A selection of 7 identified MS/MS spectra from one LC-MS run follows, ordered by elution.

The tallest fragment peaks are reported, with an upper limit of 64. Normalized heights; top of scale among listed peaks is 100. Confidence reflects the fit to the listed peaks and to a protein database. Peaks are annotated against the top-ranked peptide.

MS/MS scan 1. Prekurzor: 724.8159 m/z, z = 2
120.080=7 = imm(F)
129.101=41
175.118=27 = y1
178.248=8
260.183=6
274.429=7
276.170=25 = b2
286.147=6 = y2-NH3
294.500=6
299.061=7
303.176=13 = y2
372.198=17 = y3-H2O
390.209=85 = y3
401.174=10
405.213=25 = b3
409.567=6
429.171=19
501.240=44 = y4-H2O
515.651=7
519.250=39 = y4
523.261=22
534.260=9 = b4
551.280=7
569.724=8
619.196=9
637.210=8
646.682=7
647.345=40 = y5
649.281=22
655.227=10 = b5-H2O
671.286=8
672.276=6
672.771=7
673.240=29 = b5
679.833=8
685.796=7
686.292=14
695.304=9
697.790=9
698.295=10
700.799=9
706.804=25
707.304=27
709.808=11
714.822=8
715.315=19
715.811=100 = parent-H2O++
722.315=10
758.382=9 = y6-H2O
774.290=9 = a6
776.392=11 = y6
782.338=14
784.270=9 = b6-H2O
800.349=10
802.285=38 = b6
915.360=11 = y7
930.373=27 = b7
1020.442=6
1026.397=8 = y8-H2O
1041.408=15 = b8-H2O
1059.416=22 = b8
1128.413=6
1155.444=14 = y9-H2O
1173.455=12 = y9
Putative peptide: FKEEDEKESQR with an aluminium ion in place of three protons (+23.958 Da); the site is not settled (prob. 90%)

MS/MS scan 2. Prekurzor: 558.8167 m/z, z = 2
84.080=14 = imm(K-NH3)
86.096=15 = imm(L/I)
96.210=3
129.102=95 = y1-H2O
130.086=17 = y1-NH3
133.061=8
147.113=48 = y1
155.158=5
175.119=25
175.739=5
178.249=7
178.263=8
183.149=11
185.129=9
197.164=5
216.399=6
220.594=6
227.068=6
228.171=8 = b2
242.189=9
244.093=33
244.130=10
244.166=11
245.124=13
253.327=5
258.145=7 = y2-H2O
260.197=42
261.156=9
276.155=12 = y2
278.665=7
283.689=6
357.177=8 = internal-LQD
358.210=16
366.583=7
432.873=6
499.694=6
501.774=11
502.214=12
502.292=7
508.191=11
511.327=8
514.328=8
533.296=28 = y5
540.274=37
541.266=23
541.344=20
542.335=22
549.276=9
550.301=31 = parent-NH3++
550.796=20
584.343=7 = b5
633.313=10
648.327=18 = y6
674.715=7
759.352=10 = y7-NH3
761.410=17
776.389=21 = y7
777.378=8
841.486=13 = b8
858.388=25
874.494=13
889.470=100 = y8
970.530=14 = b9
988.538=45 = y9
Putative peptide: KVLQDSGLEK (prob. 99%)
Bond coverage: 7 of 9
Residues whose order the peaks leave open: S6-L8

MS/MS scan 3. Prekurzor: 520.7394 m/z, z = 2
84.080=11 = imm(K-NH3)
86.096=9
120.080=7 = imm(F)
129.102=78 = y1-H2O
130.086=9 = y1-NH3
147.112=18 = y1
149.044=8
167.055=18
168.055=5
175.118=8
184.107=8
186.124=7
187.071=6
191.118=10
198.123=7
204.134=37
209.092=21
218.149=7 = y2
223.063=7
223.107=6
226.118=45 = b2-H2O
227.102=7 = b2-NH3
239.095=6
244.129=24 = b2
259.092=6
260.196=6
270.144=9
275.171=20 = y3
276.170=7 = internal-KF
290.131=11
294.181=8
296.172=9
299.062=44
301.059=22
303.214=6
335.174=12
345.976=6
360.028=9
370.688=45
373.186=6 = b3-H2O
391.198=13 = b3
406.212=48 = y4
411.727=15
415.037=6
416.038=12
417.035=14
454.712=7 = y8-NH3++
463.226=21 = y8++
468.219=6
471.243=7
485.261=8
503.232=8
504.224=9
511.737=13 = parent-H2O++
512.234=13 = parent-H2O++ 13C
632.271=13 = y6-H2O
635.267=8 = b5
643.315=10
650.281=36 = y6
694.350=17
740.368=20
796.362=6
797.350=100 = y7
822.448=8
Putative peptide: DKFEN(+0.98)MGAK (prob. 98%)
Bond coverage: 7 of 8
Residues whose order the peaks leave open: E4-N5

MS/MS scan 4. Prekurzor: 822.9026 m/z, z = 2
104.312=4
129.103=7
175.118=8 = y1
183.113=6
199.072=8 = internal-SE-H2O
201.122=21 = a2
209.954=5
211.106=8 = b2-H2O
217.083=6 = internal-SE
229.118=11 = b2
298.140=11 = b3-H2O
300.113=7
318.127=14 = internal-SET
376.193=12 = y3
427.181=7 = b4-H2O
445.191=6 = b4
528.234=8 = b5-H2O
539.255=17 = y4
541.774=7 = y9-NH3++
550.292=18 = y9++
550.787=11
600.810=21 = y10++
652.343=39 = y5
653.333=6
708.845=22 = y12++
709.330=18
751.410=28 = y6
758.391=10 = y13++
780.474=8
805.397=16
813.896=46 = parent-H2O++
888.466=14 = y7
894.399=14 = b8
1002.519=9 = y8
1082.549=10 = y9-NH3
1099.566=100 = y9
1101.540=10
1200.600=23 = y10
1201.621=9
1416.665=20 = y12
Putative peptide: EVSETPNHVLYSNR (prob. 99%)
Bond coverage: 11 of 13
Residues whose order the peaks leave open: S3-E4, S12-N13

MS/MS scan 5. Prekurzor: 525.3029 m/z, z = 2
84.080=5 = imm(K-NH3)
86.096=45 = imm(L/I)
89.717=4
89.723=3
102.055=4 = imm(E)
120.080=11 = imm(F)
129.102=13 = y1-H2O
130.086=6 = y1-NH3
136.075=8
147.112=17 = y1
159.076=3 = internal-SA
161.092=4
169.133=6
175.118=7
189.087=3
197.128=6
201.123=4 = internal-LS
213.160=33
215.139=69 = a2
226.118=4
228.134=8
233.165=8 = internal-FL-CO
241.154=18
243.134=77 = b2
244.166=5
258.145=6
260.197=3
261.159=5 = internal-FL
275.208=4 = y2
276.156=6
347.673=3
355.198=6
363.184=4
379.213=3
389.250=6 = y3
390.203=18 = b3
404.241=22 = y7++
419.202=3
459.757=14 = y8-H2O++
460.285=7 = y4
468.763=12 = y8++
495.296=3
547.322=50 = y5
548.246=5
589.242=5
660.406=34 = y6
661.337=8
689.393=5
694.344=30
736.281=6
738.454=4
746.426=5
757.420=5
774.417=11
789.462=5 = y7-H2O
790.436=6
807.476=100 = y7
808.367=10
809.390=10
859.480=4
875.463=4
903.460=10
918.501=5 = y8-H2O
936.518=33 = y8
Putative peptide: IEFLSANKK (prob. 99%)
Bond coverage: 8 of 8
Residues whose order the peaks leave open: none

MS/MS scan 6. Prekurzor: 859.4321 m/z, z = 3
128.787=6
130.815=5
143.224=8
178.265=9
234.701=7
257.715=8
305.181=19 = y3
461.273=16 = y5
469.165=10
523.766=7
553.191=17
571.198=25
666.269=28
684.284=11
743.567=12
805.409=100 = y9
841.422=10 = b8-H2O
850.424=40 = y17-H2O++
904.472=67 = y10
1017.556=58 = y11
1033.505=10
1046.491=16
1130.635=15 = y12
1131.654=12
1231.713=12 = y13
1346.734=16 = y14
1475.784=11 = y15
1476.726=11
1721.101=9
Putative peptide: DLAQAGFRQNEDTLLVGATDGVGTK (prob. 90%)
Bond coverage: 9 of 24
Residues whose order the peaks leave open: D1-N10, G17-D20, G21-V22, G23-K25

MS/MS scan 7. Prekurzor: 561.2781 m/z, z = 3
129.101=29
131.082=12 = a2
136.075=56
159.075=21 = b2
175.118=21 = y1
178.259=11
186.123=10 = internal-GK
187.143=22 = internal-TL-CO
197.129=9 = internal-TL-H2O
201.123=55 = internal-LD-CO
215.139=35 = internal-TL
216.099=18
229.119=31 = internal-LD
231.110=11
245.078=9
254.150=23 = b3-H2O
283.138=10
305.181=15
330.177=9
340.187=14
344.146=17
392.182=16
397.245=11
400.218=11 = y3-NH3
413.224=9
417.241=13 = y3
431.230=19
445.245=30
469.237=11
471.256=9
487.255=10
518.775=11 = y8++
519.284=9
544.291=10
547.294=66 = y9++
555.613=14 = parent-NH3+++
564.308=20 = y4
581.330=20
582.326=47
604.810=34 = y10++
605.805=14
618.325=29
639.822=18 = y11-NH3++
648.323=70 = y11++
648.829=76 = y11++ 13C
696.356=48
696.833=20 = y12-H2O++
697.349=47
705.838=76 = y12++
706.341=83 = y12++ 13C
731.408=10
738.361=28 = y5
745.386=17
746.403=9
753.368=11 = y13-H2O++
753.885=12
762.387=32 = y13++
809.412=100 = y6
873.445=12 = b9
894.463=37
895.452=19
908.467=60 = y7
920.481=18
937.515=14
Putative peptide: GTLDSN[+0.9840]GKVAC[+71.0371]FLER (prob. 90%)

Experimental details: Sample details: organism: Saccharomyces cerevisiae. enzyme=trypsin. The experiment used HCD for fragmentation.